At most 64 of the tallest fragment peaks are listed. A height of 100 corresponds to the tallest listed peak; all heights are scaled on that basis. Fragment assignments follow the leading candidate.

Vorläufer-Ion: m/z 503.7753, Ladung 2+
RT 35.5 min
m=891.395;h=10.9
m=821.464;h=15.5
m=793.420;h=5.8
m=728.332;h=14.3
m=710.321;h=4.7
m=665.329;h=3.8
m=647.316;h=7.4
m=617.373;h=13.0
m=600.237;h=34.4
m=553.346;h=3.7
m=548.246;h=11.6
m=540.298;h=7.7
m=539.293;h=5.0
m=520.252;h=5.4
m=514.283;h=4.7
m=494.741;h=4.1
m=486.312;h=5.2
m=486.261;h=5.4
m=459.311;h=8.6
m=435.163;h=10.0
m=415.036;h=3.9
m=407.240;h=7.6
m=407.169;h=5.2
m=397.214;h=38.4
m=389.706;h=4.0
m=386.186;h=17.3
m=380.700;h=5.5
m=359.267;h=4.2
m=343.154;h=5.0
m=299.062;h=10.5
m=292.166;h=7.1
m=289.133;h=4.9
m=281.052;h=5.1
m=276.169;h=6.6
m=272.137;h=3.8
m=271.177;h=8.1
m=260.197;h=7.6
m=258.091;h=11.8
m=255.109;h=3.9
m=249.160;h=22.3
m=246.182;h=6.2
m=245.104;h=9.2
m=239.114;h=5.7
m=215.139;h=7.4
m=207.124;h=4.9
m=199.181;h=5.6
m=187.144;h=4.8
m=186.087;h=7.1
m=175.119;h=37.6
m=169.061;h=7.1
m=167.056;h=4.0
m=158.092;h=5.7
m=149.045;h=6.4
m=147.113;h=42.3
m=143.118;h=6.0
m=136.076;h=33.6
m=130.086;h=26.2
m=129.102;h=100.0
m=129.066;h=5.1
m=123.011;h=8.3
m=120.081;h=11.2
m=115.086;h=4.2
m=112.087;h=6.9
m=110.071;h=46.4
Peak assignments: y1 175.119, y8 821.464, y6 617.373, F immonium 120.081, b2 186.087, b2-NH3 169.061, R-NH3 immonium 112.087, a2 158.092
Ranked matches:
- GQGFGSAVKR (90%)
Modifications: none | Chemical formula: C43H71N15O13 | Calculated monoisotopic mass: 1005.5356 Da | Bonds covered: 3 of 9 | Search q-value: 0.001 | Measured neutral mass: 1005.536 Da | Order not shown by the fragments: G1-Q2, G3-F4, G5-K9

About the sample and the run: Proteins were subjected to digestion with trypsin. Instrument used: Orbitrap Exploris 480. Fragmentation used: HCD.